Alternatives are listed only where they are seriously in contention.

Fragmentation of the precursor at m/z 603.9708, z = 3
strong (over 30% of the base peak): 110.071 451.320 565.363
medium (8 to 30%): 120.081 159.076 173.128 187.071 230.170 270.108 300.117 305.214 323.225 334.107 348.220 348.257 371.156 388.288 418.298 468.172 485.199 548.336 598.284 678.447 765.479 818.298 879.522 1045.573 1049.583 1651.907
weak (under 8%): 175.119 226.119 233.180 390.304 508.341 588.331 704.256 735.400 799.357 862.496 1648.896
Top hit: DAM(+15.99)PSDANLNSINK(+304.21)
Conf.: high, 98%
Modified residues: oxidation on M3 and a TMTpro tag on K14; Formula: C68[13C]7H125N19[15N]2O28S; Mass error: +0.4 ppm; Bond coverage: 9 of 13; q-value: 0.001; Protein: Protein phosphatase 3 catalytic subunit alpha (Ppp3ca, P63329); Position in protein: 488-501; Protein's organism: Rattus norvegicus
Peak identities:
y2: 565.363
y1: 451.320
cleaved tag: 305.214
b3: 334.107
internal PSDAN: 485.199
y3: 678.447
y4: 765.479
internal PSDANL: 598.284
b2: 187.071
internal PSD: 300.117
b3-CH4SO: 270.108
y5: 879.522
y2-NH3: 548.336
a2: 159.076
b8: 818.298
internal PSDA: 371.156
y5-NH3: 862.496
b7: 704.256

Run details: The sample was obtained from Rattus norvegicus. The sample: material: hippocampus; time: aged (70 weeks old at start); tmt mix: ethanol gavage and water gavage rats; fraction: 10. Proteolytic enzyme: trypsin. Mass spectrometer: Q Exactive HF.